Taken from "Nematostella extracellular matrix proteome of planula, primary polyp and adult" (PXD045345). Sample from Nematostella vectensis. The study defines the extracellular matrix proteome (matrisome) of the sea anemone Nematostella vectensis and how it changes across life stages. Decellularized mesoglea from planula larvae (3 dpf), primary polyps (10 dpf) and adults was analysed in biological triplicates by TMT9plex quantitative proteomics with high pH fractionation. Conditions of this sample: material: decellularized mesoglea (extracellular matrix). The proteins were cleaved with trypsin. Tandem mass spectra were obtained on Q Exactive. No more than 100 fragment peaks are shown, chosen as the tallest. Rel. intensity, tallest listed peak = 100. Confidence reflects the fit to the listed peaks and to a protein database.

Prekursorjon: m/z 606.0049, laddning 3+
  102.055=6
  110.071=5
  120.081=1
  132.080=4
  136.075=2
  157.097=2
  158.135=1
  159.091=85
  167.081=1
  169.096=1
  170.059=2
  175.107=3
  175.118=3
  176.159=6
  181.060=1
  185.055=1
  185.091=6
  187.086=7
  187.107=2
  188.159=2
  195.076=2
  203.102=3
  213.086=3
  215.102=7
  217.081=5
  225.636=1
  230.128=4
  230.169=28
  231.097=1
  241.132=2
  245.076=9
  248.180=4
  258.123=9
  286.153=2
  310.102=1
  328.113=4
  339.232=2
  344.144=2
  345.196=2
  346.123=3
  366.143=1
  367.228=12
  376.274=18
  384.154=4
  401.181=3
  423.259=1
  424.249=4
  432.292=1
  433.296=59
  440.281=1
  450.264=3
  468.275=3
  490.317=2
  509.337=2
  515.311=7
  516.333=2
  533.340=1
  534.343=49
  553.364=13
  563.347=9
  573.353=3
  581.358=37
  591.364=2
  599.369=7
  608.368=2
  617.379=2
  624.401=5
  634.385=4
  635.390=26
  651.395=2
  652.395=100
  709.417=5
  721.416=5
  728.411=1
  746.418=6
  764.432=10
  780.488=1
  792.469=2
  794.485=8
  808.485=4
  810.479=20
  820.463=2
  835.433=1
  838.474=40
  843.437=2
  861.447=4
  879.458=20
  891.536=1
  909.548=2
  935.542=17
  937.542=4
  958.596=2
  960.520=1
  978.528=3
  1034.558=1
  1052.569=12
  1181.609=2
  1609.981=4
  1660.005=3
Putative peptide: [+229.1629]-HTLAWVDETTGK[+229.1629]
P(correct): 99%
Close rivals: -
PTMs: a TMT 6/10/11-plex tag on the N-terminus and a TMT 6/10/11-plex tag on K12
Elemental formula: C76[13C]8H132N18[15N]2O24
Theoretical neutral mass: 1814.9932 Da
Mass error: -0.2 ppm
Bond coverage: 11 of 11
Protein match: succinate dehydrogenase (NEMVEDRAFT_v1g113343, A7SCJ3)
Location: 606-617
Organism: Nematostella vectensis
Observed mass: 1814.993 Da
Fragment ions: 102.055 E immonium, 110.071 H immonium, 159.091 W immonium, 175.107 int(TT-CO), 185.091 int(TT-H2O), 187.107 int(VD-CO), 203.102 int(TT), 213.086 int(ET-H2O), 215.102 int(VD), 217.081 int(DE-CO), 225.636 b2-H2O^2, 230.128 int(AW-CO), 230.169 whole tag, 231.097 int(ET), 245.076 int(DE), 258.123 int(AW), 286.153 int(WV), 328.113 int(DET-H2O), 339.232 a1, 344.144 int(VDE), 346.123 int(DET), 367.228 b1, 376.274 y1, 401.181 int(WVD), 433.296 y2, 440.281 a2, 450.264 b2-H2O, 468.275 b2, 516.333 y3-H2O, 534.343 y3, 553.364 a3, 563.347 b3-H2O, 581.358 b3, 617.379 y4-H2O, 624.401 a4, 634.385 b4-H2O, 635.390 y4, 652.395 b4, 746.418 y5-H2O, 764.432 y5, 810.479 a5, 820.463 b5-H2O, 838.474 b5, 861.447 y6-H2O, 879.458 y6, 909.548 a6, 937.542 b6, 960.520 y7-H2O, 978.528 y7, 1034.558 b7-H2O, 1052.569 b7, 1181.609 b8